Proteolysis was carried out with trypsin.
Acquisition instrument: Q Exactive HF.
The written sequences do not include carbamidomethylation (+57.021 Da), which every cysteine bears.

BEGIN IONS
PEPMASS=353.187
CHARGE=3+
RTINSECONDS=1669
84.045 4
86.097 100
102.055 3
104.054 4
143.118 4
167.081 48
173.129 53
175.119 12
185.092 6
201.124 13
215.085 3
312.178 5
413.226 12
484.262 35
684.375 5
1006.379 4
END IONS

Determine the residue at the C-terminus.
R = arginine.

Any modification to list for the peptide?
No, nothing to report.

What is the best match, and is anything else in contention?
1) EMLSIATHR - almost certain

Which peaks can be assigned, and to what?
* 84.045 = immonium E-H2O
* 86.097 = immonium L/I
* 102.055 = a1
* 104.054 = immonium M
* 173.129 = internal-LS-CO
* 175.119 = y1
* 201.124 = internal-LS
* 312.178 = y2
* 413.226 = y3
* 484.262 = y4
* 684.375 = y6